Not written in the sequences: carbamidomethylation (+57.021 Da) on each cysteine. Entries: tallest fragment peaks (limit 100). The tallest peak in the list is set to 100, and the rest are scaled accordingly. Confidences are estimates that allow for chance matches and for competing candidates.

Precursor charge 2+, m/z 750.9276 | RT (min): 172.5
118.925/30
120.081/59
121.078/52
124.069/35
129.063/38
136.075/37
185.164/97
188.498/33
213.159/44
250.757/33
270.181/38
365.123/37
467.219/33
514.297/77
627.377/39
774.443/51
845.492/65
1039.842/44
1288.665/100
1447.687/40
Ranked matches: {"VLGADSLAFLPLER": 0.90}
Mods: none
Calculated mass: 1499.8348 Da
Precursor mass error: +3.9 ppm
Matched intensity: 58%
Cleavages seen: 6 of 13
Precursor neutral mass: 1499.841 Da
Order taken from the database: V1-L2, A4-L7, P11-R14
Peak identities:
- imm. F, 120.081
- a2+, 185.164
- b2+, 213.159
- b3+, 270.181
- y4+, 514.297
- y5+, 627.377
- y6+, 774.443
- y7+, 845.492
- y12+, 1288.665

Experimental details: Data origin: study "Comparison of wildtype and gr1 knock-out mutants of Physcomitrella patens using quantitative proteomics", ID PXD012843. The sample was sourced from Physcomitrium patens. Recorded for this sample: material: protonema; treatment: high light; time: 1 h; mixed genotypes: wild type background (plastid roGFP2 sensor line) and gr1 knockout. Proteins were proteolysed with trypsin. For these measurements the instrument was Q Exactive and fragmentation was done by HCD.